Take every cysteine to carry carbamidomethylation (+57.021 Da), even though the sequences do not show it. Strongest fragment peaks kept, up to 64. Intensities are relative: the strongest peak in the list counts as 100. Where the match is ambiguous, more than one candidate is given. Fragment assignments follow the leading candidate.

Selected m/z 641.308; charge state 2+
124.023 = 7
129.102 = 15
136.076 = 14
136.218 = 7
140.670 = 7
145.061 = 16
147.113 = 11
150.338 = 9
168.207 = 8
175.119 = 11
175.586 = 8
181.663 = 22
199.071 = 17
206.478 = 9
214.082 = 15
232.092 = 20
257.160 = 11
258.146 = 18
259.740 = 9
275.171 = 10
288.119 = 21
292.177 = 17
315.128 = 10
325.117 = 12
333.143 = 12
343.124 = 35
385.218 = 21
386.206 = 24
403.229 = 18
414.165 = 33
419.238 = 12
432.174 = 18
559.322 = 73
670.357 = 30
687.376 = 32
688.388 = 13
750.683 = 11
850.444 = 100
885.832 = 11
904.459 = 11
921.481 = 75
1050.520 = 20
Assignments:
- 147.11: y1
- 275.17: y2
- 403.23: y3
- 559.32: y5
- 687.38: y6
- 850.44: y7
- 921.48: y8
- 1050.52: y9
- 145.06: b2
- 232.09: b3
- 432.17: b5
- 129.10: y1-H2O
- 257.16: y2-H2O
- 258.15: y2-NH3
- 385.22: y3-H2O
- 386.21: y3-NH3
- 670.36: y6-NH3
- 904.46: y8-NH3
- 214.08: b3-H2O
- 343.12: b4-H2O
- 414.17: b5-H2O
- 288.12: int(SEA)
- 136.08: immonium Y
Peptide call: SGSEAYQGVQQK - 99%
Formula: C53H84N16O21
Theoretical neutral mass: 1280.5997 Da
Intensity explained: 75%
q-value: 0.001
From protein: 6 kDa early secretory antigenic target (esxA, P9WNK7)
Protein positions: 46-57
Taxon: Mycobacterium tuberculosis
Peptide ends: one end was not made by the enzyme
Stretches of unproven order: S1-G2, G8-V9

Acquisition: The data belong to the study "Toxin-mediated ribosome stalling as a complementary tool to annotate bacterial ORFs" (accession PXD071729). Origin (species): Mycobacterium tuberculosis H37Rv. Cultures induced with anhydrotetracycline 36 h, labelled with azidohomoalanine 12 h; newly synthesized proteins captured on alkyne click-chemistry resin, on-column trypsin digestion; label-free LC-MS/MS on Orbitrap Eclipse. Proteins were subjected to digestion with trypsin. For these measurements the instrument was Orbitrap Eclipse.